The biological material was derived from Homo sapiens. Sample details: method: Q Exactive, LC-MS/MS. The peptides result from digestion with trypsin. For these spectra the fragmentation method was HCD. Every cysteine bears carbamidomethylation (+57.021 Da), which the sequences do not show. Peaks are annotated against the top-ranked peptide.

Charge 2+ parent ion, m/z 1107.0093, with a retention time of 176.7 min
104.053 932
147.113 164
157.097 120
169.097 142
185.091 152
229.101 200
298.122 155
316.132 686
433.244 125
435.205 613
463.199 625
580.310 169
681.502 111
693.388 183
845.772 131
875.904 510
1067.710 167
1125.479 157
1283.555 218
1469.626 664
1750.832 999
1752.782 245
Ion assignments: 147.113 y1 +K, 433.244 y4 +QSA, 580.310 y5 +F, 693.388 y6 +L, 1283.555 y12, 1469.626 y14 +GE, 1750.832 y17 +PAL, 875.904 y17^2, 185.091 b2 +SP, 316.132 b3 +M, 463.199 b4 +F, 298.122 b3-18, 157.097 a2, 435.205 a4, 169.097 int(PA), 229.101 int(PM), 104.053 imm M
Interpretation: SPMFPALGEASSDDDLFQSAK
Estimated probability: 0.90
Modified residues: none | Matched intensity: 89% | Neutral mass: 2212.004 Da